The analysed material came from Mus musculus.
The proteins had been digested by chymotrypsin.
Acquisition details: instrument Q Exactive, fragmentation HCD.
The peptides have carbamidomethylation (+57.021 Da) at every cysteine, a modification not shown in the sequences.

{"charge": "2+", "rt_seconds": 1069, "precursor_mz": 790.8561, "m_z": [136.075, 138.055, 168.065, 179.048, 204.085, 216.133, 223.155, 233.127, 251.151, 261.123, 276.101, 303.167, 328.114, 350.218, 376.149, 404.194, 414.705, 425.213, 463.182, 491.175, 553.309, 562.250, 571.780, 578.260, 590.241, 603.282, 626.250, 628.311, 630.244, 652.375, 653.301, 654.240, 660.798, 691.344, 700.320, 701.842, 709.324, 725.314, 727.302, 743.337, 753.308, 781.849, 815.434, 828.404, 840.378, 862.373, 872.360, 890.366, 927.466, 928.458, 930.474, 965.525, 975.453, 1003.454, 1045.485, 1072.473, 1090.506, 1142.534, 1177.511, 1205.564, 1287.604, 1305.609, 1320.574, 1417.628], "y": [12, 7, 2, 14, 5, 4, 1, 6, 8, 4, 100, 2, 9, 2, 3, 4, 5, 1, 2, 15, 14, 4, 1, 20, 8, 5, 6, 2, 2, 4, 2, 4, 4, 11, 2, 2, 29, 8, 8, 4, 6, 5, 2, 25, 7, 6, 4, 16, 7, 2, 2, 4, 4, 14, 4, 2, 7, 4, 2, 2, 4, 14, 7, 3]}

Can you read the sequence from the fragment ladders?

Precursor at m/z 790.8561 and 2+, hence neutral mass 1579.698 Da.

The y-ion series, read from the C-terminus, with a start of 19.018 (water plus a proton):
y1 179.048: +160.030 = C(+57.02)
y2 276.101: +97.053 = P
y3 404.194: +128.093 = K
y5 578.260: +174.066 = perhaps S + S
y6 691.344: +113.084 = L/I
y7 828.404: +137.060 = H
y8 927.466: +99.062 = V
y10 1205.564: +278.098 = possibly D + Y, or F + M
y11 1320.574: +115.010 = D
y12 1417.628: +97.054 = P
From the last y ion to the whole peptide (MH+): 163.08 = Y

b series read N-terminus first; origin at a proton (1.007):
b2 261.123: +260.116 = possibly L/I + M(+15.99), or P + Y
b3 376.149: +115.026 = D
b4 491.175: +115.026 = D
b5 654.240: +163.065 = Y
b6 753.308: +99.068 = V
b7 890.366: +137.058 = H
b8 1003.454: +113.088 = L/I
b10 1177.511: +174.057 = perhaps S + S
b11 1305.609: +128.098 = K
Going from the last b ion to the whole peptide (MH+ minus water): 257.09 = possibly C(+57.02) + P, or E + Q

These steps get as far as YPDDYVHL[174.057 Da]KPC, leaving the gaps open. Any L could be I.

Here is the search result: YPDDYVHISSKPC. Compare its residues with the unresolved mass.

SS accounts for the 174.057 gap (calc. 174.064).
The peptide's calculated mass is 1579.698 Da.

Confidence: confident, 99%
Identified fragments: 136.075 is imm(Y); 179.048 is y1; 216.133 is int(SK); 223.155 is int(HI-CO); 233.127 is a2; 251.151 is int(HI); 261.123 is b2; 276.101 is y2; 303.167 is int(SSK); 328.114 is int(PDD); 350.218 is int(VHI); 376.149 is b3; 404.194 is y3; 414.705 is y7++; 425.213 is int(HISS); 463.182 is a4; 491.175 is b4; 578.260 is y5; 590.241 is int(PDDYV); 603.282 is y10++; 653.301 is b11++; 654.240 is b5; 660.798 is y11++; 691.344 is y6; 700.320 is y12-H2O++; 701.842 is b12++; 709.324 is y12++; 725.314 is a6; 727.302 is int(PDDYVH); 753.308 is b6; 781.849 is parent-H2O++; 828.404 is y7; 862.373 is a7; 872.360 is b7-H2O; 890.366 is b7; 927.466 is y8; 975.453 is a8; 1003.454 is b8; 1072.473 is b9-H2O; 1177.511 is b10; 1205.564 is y10; 1287.604 is b11-H2O; 1305.609 is b11; 1320.574 is y11; 1417.628 is y12